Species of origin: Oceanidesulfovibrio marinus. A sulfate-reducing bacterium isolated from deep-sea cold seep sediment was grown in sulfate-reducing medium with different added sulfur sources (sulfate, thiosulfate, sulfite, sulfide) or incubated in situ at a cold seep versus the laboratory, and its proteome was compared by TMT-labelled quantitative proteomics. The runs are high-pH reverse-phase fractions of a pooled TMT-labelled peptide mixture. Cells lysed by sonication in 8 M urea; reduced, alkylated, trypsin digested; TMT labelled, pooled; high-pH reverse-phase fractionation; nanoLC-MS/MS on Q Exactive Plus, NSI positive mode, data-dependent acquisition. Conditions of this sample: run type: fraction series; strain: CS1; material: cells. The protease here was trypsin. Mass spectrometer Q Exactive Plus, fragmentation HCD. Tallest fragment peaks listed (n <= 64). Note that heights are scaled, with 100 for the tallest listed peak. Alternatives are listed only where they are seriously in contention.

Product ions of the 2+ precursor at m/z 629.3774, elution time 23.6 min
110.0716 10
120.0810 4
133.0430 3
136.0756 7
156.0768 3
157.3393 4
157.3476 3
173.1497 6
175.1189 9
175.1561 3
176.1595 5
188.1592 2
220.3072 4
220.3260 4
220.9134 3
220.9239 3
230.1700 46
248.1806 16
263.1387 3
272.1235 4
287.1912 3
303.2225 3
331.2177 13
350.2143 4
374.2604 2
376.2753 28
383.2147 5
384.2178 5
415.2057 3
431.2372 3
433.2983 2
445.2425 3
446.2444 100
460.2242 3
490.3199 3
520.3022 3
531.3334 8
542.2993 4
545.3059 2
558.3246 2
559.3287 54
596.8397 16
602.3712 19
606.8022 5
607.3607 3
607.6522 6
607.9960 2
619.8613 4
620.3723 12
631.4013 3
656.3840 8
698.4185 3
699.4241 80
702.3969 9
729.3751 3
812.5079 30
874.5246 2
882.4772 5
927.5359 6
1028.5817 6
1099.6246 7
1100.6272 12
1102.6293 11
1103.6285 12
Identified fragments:
446.2444: b2
699.4241: y4
559.3287: b3
230.1700: intact tag
812.5079: y5
376.2753: y1
602.3712: y3
331.2177: b1
620.3723: precursor-H2O²⁺
531.3334: a3
656.3840: b4
927.5359: y6
882.4772: b6
350.2143: y4²⁺
303.2225: a1
Rank 1: (tmt)-TDLPPEK(tmt), 95%
Chemical formula: C51[13C]8H98N10[15N]2O17
Calculated monoisotopic mass: 1256.7382 Da
Mass error: +1.6 ppm
Explained intensity: 64%
Backbone bonds with an ion: 5 of 6
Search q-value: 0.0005
Protein match: Osmotically inducible protein OsmC (DQK91_04520, A0A6P1ZK12)
Precursor neutral mass: 1256.740 Da
Residues the ladder does not order: P5-E6